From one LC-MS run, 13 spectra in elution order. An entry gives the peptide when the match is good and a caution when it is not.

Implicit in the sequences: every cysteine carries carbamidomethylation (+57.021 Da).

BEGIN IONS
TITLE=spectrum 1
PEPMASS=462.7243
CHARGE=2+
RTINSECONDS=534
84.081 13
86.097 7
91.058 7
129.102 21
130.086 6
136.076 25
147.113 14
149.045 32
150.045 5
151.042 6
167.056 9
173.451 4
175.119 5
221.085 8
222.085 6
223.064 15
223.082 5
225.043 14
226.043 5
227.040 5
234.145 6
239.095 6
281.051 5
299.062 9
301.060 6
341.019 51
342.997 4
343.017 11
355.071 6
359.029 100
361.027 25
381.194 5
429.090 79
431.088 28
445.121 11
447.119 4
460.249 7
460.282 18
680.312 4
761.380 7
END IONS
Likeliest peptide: YGADKNEK
Conf.: strong, 90%
Runners-up: n/a
Mods: none; Molecular formula: C39H61N11O15; Calculated monoisotopic mass: 923.4349 Da
Fragment ions: [(136.076, "immonium Y"), (129.102, "y1-H2O"), (147.113, "y1"), (84.081, "immonium K-NH3"), (761.380, "y7"), (130.086, "y1-NH3"), (381.194, "y7²⁺")]

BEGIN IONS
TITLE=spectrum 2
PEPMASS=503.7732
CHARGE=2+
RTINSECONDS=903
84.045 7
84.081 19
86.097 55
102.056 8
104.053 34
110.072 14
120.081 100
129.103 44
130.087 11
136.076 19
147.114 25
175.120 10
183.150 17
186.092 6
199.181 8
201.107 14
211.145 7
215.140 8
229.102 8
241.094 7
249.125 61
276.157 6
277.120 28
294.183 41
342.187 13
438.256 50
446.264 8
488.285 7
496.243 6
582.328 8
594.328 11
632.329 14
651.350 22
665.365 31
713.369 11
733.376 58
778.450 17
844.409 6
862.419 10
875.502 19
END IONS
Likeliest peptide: MPIAGKDFK
Conf.: very strong, 99%
Runners-up: n/a
Mods: none; Molecular formula: C46H75N11O12S; Calculated monoisotopic mass: 1005.5317 Da
Fragment ions: [(120.081, "immonium F"), (86.097, "immonium L/I"), (438.256, "y8²⁺"), (129.103, "y1-H2O"), (294.183, "y2"), (104.053, "immonium M"), (665.365, "y6"), (147.114, "y1"), (875.502, "y8"), (84.081, "immonium K-NH3"), (183.150, "internal PI-CO"), (778.450, "y7"), (201.107, "a2"), (342.187, "b3"), (130.087, "y1-NH3"), (713.369, "b7"), (594.328, "y5"), (582.328, "internal PIAGKD"), (229.102, "b2"), (211.145, "internal PI")]

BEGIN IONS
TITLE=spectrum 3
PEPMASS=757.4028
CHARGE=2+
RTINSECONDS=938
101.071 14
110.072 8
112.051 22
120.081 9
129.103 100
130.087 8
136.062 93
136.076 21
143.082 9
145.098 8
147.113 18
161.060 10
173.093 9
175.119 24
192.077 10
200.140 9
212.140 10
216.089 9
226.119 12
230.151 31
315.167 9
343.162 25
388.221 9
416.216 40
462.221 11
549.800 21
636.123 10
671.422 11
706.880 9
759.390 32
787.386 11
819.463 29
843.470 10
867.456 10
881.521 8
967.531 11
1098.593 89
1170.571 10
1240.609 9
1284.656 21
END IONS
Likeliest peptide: TKGEPGTGDVVQAVR
Conf.: very strong, 99%
Runners-up: n/a
Mods: none; Molecular formula: C63H108N20O23; Calculated monoisotopic mass: 1512.7896 Da
Fragment ions: [(1098.593, "y11"), (416.216, "b4"), (230.151, "b2"), (175.119, "y1"), (549.800, "y11²⁺"), (1284.656, "y13"), (101.071, "immonium Q"), (671.422, "y6"), (212.140, "b2-H2O"), (843.470, "y8"), (388.221, "a4"), (706.880, "y14²⁺"), (1240.609, "b13"), (315.167, "internal KGE")]

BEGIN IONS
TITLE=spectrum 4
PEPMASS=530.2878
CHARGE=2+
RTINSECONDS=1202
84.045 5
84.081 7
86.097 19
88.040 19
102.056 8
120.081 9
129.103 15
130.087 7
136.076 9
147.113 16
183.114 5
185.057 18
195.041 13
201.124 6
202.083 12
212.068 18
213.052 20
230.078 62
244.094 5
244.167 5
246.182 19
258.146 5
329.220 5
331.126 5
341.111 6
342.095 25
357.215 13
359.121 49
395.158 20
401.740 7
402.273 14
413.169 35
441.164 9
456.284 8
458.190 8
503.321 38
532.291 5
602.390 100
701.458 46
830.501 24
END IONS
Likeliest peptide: DNEVVTGVVK
Conf.: very strong, 99%
Runners-up: n/a
Mods: none; Molecular formula: C45H78N12O17; Calculated monoisotopic mass: 1058.5608 Da
Fragment ions: [(602.390, "y6"), (230.078, "b2"), (359.121, "b3"), (701.458, "y7"), (503.321, "y5"), (342.095, "b3-NH3"), (830.501, "y8"), (213.052, "b2-NH3"), (246.182, "y2"), (88.040, "a1"), (212.068, "b2-H2O"), (147.113, "y1"), (129.103, "y1-H2O"), (402.273, "y4"), (357.215, "internal VVTG"), (202.083, "a2"), (441.164, "b4-NH3"), (458.190, "b4"), (102.056, "immonium E"), (130.087, "y1-NH3"), (84.081, "immonium K-NH3"), (341.111, "b3-H2O"), (201.124, "internal VT"), (258.146, "internal VTG"), (331.126, "a3"), (84.045, "immonium E-H2O"), (244.094, "internal NE"), (183.114, "internal VT-H2O")]

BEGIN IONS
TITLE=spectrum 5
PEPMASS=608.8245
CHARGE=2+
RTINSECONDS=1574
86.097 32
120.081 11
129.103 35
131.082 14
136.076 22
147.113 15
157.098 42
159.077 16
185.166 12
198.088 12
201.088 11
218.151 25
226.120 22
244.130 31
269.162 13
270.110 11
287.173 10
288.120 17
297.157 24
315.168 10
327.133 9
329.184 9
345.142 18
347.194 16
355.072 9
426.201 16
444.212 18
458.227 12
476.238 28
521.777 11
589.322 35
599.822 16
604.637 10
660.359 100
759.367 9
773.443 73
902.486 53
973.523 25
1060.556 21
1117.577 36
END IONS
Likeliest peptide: VGSAEIALEEAK
Conf.: very strong, 99%
Runners-up: n/a
Mods: none; Molecular formula: C52H89N13O20; Calculated monoisotopic mass: 1215.6347 Da
Fragment ions: [(660.359, "y6"), (773.443, "y7"), (902.486, "y8"), (157.098, "b2"), (1117.577, "y11"), (589.322, "y5"), (129.103, "a2"), (86.097, "immonium L/I"), (244.130, "b3"), (476.238, "y4"), (218.151, "y2"), (973.523, "y9"), (297.157, "b4-H2O"), (226.120, "b3-H2O"), (1060.556, "y10"), (345.142, "internal GSAE"), (444.212, "b5"), (288.120, "internal SAE"), (159.077, "internal SA"), (347.194, "y3"), (426.201, "b5-H2O"), (599.822, "prec-H2O²⁺"), (147.113, "y1"), (131.082, "internal SA-CO"), (458.227, "y4-H2O"), (521.777, "y10-H2O²⁺"), (270.110, "internal SAE-H2O"), (201.088, "internal AE"), (315.168, "b4"), (287.173, "a4"), (329.184, "y3-H2O")]

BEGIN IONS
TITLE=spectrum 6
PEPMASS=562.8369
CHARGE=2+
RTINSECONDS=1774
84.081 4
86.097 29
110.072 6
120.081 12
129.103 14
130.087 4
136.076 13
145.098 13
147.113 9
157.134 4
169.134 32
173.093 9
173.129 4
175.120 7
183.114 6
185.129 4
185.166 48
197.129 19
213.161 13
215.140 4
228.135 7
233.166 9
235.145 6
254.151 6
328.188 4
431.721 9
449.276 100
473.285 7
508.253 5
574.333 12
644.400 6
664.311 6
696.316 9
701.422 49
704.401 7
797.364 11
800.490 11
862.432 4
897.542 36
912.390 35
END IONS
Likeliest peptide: AGVPVGPVLSTK
Conf.: strong, 90%
Runners-up: n/a
Mods: none; Molecular formula: C51H89N13O15; Calculated monoisotopic mass: 1123.6601 Da
Fragment ions: [(449.276, "y9²⁺"), (701.422, "y7"), (897.542, "y9"), (169.134, "internal VP-CO"), (86.097, "immonium L/I"), (197.129, "internal VP"), (129.103, "y1-H2O"), (800.490, "y8"), (147.113, "y1"), (228.135, "b3"), (644.400, "y6"), (254.151, "internal GVP"), (130.087, "y1-NH3"), (84.081, "immonium K-NH3")]
Probably mixed in: VIDTGMGFER, charge 2, m/z 562.77; its peaks: y1 175.120, b2 213.161, b3 328.188, y4 508.253, y6 696.316, y7 797.364, y8 912.390

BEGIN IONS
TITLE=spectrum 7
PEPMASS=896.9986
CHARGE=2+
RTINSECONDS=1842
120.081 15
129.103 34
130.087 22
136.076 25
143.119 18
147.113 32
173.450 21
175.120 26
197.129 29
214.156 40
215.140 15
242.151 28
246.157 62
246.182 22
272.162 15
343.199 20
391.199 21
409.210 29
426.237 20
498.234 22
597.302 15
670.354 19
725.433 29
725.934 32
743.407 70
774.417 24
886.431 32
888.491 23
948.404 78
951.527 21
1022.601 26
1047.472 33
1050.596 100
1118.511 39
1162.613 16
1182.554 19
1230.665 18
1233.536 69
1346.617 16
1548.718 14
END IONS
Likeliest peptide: VEDLGRPIAVPTGNQVK
Conf.: strong, 90%
Runners-up: n/a
Mods: none; Molecular formula: C78H133N23O25; Calculated monoisotopic mass: 1791.9843 Da
Fragment ions: [(1050.596, "b10"), (743.407, "y7"), (129.103, "y1-H2O"), (725.934, "y14²⁺ iso1"), (147.113, "y1"), (725.433, "y14²⁺"), (1022.601, "a10"), (774.417, "b15²⁺"), (888.491, "prec-NH3²⁺"), (130.087, "y1-NH3"), (498.234, "internal PTGNQ"), (246.182, "y2"), (951.527, "b9"), (670.354, "b6"), (597.302, "internal PTGNQV")]

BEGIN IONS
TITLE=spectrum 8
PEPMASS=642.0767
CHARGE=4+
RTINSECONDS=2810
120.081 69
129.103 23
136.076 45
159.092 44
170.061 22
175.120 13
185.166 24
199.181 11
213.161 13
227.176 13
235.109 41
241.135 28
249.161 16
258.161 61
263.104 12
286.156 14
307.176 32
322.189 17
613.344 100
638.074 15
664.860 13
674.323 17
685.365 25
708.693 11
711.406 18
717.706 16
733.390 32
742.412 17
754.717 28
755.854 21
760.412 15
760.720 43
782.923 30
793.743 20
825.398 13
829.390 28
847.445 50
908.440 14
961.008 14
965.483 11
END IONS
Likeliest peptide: WVETENLEVHRPLNYPNIGER
Conf.: very strong, 99%
Runners-up: n/a
Mods: none; Molecular formula: C114H173N33O35; Calculated monoisotopic mass: 2564.2772 Da
Fragment ions: [(258.161, "a2"), (847.445, "y14²⁺"), (136.076, "immonium Y"), (159.092, "immonium W"), (760.720, "y19³⁺"), (733.390, "y12²⁺"), (782.923, "y13²⁺"), (754.717, "b19³⁺"), (685.365, "y6"), (793.743, "y20³⁺"), (717.706, "y18³⁺"), (961.008, "y16²⁺"), (286.156, "b2"), (175.120, "y1"), (664.860, "y11²⁺")]

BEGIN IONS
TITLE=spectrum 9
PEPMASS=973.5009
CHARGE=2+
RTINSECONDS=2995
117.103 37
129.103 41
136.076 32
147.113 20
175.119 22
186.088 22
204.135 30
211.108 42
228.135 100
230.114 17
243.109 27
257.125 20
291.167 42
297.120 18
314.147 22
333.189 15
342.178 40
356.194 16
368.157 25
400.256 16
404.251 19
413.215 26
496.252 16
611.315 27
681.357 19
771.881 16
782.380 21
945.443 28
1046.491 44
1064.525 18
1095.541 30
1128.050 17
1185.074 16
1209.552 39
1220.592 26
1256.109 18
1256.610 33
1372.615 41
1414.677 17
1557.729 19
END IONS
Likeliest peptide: RIPEDAANLDGINYLSGK
Conf.: strong, 90%
Runners-up: n/a
Mods: none; Molecular formula: C84H136N24O29; Calculated monoisotopic mass: 1944.9905 Da
Fragment ions: [(291.167, "y3"), (129.103, "y1-H2O"), (136.076, "immonium Y"), (204.135, "y2"), (1095.541, "b10"), (611.315, "b5"), (257.125, "internal AAN"), (147.113, "y1"), (404.251, "y4"), (681.357, "y6"), (771.881, "b14²⁺")]

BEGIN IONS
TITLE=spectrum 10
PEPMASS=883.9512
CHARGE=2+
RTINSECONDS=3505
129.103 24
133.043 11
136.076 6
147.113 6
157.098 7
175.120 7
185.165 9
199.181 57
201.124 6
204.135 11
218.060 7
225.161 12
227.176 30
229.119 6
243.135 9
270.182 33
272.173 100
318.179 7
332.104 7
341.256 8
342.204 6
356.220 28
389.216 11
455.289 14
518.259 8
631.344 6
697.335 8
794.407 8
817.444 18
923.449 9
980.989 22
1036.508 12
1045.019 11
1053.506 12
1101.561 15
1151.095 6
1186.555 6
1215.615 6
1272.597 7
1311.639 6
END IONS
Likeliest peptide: IIETGTVNEIFYDPR
Conf.: strong, 90%
Runners-up: n/a
Mods: none; Molecular formula: C80H123N19O26; Calculated monoisotopic mass: 1765.8887 Da
Fragment ions: [(272.173, "y2"), (199.181, "a2"), (227.176, "b2"), (356.220, "b3"), (1053.506, "y8"), (243.135, "internal IE"), (697.335, "y5"), (175.120, "y1"), (136.076, "immonium Y"), (201.124, "internal TV")]

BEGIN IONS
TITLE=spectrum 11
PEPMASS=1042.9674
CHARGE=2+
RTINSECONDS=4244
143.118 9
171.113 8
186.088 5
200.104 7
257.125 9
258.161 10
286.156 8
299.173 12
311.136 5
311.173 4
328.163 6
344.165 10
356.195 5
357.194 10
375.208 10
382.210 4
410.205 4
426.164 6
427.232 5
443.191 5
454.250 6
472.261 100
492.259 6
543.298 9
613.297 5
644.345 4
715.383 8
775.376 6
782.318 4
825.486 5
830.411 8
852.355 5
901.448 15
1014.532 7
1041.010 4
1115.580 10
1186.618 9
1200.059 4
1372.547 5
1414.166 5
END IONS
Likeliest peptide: WVALSGVNNYEAWCEMR
Conf.: strong, 90%
Runners-up: n/a
Mods: only the fixed ones; Molecular formula: C92H133N25O27S2; Calculated monoisotopic mass: 2083.9244 Da
Fragment ions: [(258.161, "a2"), (357.194, "b3"), (286.156, "b2"), (852.355, "y6"), (1372.547, "y10")]

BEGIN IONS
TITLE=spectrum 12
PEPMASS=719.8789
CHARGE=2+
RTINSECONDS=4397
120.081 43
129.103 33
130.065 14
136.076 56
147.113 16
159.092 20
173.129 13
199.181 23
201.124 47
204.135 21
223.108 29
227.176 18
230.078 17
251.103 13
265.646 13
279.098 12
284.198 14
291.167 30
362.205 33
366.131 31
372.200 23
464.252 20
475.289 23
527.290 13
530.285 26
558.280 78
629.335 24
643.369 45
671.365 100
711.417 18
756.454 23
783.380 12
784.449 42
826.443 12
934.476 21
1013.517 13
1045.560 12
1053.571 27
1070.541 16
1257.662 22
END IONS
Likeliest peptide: LLFMGQDFAQLR
Conf.: weak, 60%
Runners-up: n/a
Fragment ions: [(120.081, "immonium F"), (199.181, "a2"), (934.476, "y8"), (227.176, "b2")]
Probably mixed in: RSQWIIGGDGASYDIGFGGLDHVIASGK, charge 4, m/z 719.86; its peaks: y1 147.113, y2 204.135, y3 291.167, y4 362.205, b3 372.200, y5 475.289, b4 558.280, b5 671.365, y7 711.417, b6 784.449, y8 826.443, b9 1013.517, y11 1053.571, b10 1070.541, y13 1257.662

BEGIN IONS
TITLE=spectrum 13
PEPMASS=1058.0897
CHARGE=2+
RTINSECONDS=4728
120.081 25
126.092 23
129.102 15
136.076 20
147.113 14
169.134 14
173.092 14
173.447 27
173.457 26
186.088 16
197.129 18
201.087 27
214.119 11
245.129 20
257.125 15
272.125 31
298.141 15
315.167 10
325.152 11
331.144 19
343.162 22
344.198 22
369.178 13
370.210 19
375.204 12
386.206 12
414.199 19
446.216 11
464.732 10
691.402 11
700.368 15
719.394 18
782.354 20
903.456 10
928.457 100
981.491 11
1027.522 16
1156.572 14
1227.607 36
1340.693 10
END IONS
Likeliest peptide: NAALLAIEMLAITDASLKEK
Conf.: weak, 60%
Runners-up: n/a
Fragment ions: [(370.210, "b4"), (186.088, "b2"), (257.125, "b3"), (129.102, "y1-H2O"), (147.113, "y1")]

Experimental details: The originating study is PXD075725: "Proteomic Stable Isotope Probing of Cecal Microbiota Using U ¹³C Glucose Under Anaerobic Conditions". Proteomic stable isotope probing was used to identify active members of mouse cecal microbiota that assimilate carbon from glucose. Cecal microbiota were incubated anaerobically in deoxygenated M9 medium with 100% U-13C glucose, and proteins were analysed by metaproteomics to measure 13C incorporation. Proteins extracted from anaerobic cultures, FASP trypsin digestion (30 kDa filters), desalted; 1 µg peptides on XSelect CSH C18 nanoLC, 90 min gradient, Orbitrap Fusion DDA, HCD MS2 at 30,000 resolution, 5 m/z isolation window. Conditions of this sample: organism: mouse cecal microbiota; treatment: 100% U-13C glucose labelling; medium: deoxygenated M9 medium with 0.3 g/L sodium thioglycolate; setting: anaerobic incubation. enzyme=trypsin. MS2 spectra: HCD, acquired on Orbitrap Fusion Lumos.